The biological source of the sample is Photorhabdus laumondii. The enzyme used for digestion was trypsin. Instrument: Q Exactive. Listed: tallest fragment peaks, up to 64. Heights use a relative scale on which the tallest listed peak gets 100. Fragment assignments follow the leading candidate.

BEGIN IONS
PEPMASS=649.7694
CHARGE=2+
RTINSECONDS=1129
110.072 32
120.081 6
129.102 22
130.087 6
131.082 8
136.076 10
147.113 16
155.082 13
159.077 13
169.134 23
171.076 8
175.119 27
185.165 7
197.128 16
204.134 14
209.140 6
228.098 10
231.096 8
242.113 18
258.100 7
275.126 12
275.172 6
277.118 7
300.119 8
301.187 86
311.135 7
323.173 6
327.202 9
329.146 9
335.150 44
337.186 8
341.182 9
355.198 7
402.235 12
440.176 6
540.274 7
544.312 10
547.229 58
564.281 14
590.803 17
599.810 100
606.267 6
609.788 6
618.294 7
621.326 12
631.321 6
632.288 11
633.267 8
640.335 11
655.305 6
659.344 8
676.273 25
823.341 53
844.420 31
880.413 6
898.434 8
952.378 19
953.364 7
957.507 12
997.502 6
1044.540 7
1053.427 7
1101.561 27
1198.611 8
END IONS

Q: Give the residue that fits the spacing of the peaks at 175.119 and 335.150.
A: The difference is 160.031, which corresponds to cysteine (C) with carbamidomethylation, residue mass 160.031.

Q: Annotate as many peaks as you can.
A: 547.229 -> y(4); 823.341 -> y(6); 335.150 -> y(2); 175.119 -> y(1); 676.273 -> y(5); 952.378 -> y(7); 159.077 -> b(2); 228.098 -> b(3)-18; 329.146 -> b(4)-18; 131.082 -> a(2); 1053.427 -> y(8); 120.081 -> immonium F

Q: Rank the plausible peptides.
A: ASSTEFEPDC[Carbamidomethyl]R
Conf.: 99%
Other contenders: nothing close